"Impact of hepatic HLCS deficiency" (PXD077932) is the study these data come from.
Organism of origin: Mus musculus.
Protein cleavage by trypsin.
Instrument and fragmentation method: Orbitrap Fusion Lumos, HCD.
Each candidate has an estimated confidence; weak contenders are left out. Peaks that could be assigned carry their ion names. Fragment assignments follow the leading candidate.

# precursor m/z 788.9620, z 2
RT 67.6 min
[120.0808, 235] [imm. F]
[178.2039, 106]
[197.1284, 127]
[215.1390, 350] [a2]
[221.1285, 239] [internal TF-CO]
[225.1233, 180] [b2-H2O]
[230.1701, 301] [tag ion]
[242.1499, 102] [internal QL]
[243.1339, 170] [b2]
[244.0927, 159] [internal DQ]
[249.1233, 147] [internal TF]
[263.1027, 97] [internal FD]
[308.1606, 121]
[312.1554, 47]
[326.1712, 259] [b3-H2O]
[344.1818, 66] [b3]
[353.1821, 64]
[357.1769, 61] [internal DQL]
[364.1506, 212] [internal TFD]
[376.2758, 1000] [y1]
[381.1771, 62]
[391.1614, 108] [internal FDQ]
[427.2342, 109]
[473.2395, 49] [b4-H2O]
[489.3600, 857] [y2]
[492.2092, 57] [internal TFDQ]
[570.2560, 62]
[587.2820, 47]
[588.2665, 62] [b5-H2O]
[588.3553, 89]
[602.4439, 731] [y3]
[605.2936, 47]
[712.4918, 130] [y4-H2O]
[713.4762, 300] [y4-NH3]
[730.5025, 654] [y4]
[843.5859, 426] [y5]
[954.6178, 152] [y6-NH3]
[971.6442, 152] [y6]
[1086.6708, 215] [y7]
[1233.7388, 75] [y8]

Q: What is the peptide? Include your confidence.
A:
1) ELTFDQLQLLK[TMT6plex] [near certain]

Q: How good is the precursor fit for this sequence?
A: The error is +1.2 ppm, given a calculated m/z of 788.9610.

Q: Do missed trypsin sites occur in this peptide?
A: None.